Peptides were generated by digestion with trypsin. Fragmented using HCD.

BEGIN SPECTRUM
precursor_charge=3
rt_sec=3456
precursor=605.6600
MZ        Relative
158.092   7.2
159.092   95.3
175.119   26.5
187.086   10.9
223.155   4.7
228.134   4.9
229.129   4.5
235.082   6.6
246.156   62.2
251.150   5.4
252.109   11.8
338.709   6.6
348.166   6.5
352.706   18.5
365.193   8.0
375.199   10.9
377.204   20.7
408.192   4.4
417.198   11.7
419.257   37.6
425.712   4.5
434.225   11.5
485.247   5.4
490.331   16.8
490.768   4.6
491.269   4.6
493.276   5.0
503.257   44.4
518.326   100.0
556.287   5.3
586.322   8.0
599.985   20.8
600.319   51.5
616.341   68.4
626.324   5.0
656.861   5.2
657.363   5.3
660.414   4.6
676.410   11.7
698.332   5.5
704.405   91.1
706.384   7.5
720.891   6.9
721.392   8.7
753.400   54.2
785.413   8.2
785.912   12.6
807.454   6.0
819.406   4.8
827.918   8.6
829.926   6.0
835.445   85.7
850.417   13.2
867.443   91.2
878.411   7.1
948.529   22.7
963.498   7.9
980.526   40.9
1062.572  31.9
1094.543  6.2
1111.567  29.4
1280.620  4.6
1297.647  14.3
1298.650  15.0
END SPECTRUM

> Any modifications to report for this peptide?
Modified: yes (a TMTpro tag on the N-terminus).

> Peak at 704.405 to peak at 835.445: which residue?
Subtraction gives 131.040, which matches the residue mass of methionine (M) (131.040).

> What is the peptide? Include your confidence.
[TMTpro]-NVWMINHLQEAR 99%

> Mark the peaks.
- y1-NH3+, 158.092
- imm(W), 159.092
- y1+, 175.119
- internal HL-CO, 223.155
- internal IN, 228.134
- y2-NH3+, 229.129
- y2+, 246.156
- internal HL, 251.150
- internal NH, 252.109
- internal INH, 365.193
- y3+, 375.199
- y6++, 377.204
- internal VWM, 417.198
- b1+, 419.257
- y7-NH3++, 425.712
- y7++, 434.225
- y4-H2O+, 485.247
- a2+, 490.331
- y8++, 490.768
- y8++ iso1, 491.269
- y4+, 503.257
- b2+, 518.326
- y9++, 556.287
- p-NH3+++, 599.985
- b7++, 600.319
- y5+, 616.341
- b8++, 656.861
- b8++ iso1, 657.363
- a3+, 676.410
- b3+, 704.405
- b9++, 720.891
- b9++ iso1, 721.392
- y6+, 753.400
- b10++, 785.413
- b10++ iso1, 785.912
- a4+, 807.454
- b4+, 835.445
- y7-NH3+, 850.417
- y7+, 867.443
- b5+, 948.529
- y8-NH3+, 963.498
- y8+, 980.526
- b6+, 1062.572
- y9-NH3+, 1094.543
- y9+, 1111.567
- y10-NH3+, 1280.620
- y10+, 1297.647
- y10+ iso1, 1298.650

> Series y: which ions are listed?
y1, y2, y3, y4, y5, y6, y7, y8, y9 and y10.